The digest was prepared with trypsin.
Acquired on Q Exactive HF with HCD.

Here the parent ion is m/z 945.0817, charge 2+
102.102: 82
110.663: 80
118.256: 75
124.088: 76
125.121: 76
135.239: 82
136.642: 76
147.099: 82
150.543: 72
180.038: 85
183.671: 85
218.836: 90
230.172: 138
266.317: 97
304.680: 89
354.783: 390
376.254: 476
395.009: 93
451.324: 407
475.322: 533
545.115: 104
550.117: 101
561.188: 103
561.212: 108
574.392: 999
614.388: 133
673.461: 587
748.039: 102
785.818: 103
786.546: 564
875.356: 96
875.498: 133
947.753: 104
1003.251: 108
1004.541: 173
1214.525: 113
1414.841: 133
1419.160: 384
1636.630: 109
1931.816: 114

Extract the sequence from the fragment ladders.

A precursor at m/z 945.0817 with charge 2+ means a neutral mass of 1888.149 Da.

y series | from C-terminus | start H2O + H+ (19.018):
y1 451.324: +432.306 = K(+304.21)
y2 614.388: +163.064 = Y
y4 875.498: +261.110 = maybe F + N; order not shown
y5 1004.541: +129.043 = E
y(n) 1414.841: +410.300 = a stretch of undetermined residues
Whole peptide (MH+) minus the last y ion: 474.32 = maybe A + V, or G + L/I, after taking off the terminal +304.21; order not shown

b series | from N-terminus | start H+ (1.007):
b1 376.254: +375.247 = A with the terminal +304.21
b2 475.322: +99.068 = V
b3 574.392: +99.070 = V
b4 673.461: +99.069 = V
b5 786.546: +113.085 = L/I

Given the precursor mass, the b ion at 786.546 and the y ion at 1004.541 break bonds that are 99.08 apart: V

Sequence with mass gaps: [+304.2071]-AVVVLVE(261.110 Da)YK[+304.2071]. L is written for L/I.

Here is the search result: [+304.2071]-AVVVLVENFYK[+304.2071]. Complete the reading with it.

NF accounts for the 261.110 gap (calc. 261.111).
The whole peptide comes to 1888.132 Da, against 1888.149 measured.

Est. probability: 99%
Annotated peaks: 451.32 y1, 614.39 y2, 875.50 y4, 1004.54 y5, 1414.84 y9, 376.25 b1, 475.32 b2, 574.39 b3, 673.46 b4, 786.55 b5